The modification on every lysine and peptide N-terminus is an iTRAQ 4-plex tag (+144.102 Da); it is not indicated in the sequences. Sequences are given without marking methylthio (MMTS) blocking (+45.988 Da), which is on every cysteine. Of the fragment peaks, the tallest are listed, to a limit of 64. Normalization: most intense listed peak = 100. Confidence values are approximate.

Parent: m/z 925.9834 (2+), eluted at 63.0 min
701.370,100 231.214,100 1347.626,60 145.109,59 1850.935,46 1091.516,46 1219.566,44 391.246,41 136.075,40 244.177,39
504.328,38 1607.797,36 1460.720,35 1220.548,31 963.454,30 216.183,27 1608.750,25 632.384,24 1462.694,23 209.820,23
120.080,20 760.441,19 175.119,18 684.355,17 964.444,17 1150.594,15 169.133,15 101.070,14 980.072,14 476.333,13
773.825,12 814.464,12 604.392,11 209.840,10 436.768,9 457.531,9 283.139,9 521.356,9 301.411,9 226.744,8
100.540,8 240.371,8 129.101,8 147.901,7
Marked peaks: 175.119: y1; 701.370: y6; 814.464: y7; 963.454: y8; 1091.516: y9; 1219.566: y10; 1347.626: y11; 1460.720: y12; 1607.797: y13; 244.177: b1; 391.246: b2; 504.328: b3; 632.384: b4; 760.441: b5; 1150.594: b8; 684.355: y6-NH3; 216.183: a1; 476.333: a3; 604.392: a4; 101.070: immonium Q; 120.080: immonium F; 145.109: cleaved tag
What it could be:
1. VFLQQQCIPVAMQR (confident, 99%)
Modified residues: only the fixed ones
Monoisotopic mass: 1849.9487 Da
Precursor error: +1.9 ppm
Bond coverage: 9 of 13
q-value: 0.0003
Neutral mass: 1849.952 Da
Residues whose order the peaks leave open: P9-Q13

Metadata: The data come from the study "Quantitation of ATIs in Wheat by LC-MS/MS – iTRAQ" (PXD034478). Species listed for the study: Triticum aestivum and Triticum turgidum subsp. durum. Flour extracted with 50% 1-propanol/Tris/DTT (total extractable protein), acetone precipitation, trypsin digestion, iTRAQ 4-plex labelling, high-pH RP fractionation into 12 fractions, nanoLC on PepMap C18 with Q Exactive HF DDA. The sample: material: wholemeal flour (grain); extract: total extractable protein (50% 1-propanol, Tris-HCl, DTT), tryptic peptides; itraq mix: control cultivar (114, 116) and ATI-silenced line (115, 117). Proteolysis was carried out with trypsin. Instrument for these spectra: Q Exactive HF.